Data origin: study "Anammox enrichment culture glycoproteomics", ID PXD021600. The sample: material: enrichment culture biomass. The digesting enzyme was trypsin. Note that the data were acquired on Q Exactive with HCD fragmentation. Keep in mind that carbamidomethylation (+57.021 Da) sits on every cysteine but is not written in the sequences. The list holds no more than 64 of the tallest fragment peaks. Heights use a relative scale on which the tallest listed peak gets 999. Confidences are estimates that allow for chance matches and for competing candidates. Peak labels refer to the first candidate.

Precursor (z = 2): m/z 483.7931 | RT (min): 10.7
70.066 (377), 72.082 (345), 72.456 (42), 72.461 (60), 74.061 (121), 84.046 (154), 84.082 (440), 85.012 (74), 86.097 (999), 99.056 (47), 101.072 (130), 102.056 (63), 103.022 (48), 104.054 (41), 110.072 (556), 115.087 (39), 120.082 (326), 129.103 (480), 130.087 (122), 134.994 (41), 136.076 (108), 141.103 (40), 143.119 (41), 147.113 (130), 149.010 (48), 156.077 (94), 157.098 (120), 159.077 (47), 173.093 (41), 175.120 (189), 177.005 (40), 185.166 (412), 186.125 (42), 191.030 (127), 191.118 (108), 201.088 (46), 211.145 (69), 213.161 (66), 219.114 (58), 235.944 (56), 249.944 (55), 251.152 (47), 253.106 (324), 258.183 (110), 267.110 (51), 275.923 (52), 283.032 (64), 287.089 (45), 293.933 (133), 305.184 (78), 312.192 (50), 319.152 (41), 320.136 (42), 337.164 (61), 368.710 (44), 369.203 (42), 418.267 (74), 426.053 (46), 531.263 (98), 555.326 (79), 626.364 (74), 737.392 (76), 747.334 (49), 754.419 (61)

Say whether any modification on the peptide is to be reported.
No, none.

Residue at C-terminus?
Residue: lysine (K).

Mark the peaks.
immonium V 72.08 | immonium T 74.06 | immonium Q-NH3 84.05 | immonium K-NH3 84.08 | immonium L/I 86.10 | immonium Q 101.07 | immonium H 110.07 | y1-H2O 129.10 | y1-NH3 130.09 | y1 147.11 | a2 185.17 | b2 213.16 | y3 305.18 | int(QAH) 337.16 | y7-H2O^2+ 368.71 | y7-NH3^2+ 369.20 | y4 418.27 | y5 555.33 | y6 626.36 | y7-NH3 737.39 | y7 754.42

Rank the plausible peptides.
IVQAHLGTK - 0.99

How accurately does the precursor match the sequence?
Calculated m/z 483.7902 implies an error of +6.0 ppm.

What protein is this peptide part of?
Putative glucosylglycerate synthase (KsCSTR_46950, Q1PW44, Kuenenia stuttgartiensis), residues 227 to 235.

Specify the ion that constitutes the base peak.
You are looking at immonium L/I at m/z 86.097, which corresponds to the immonium ion of leucine or isoleucine.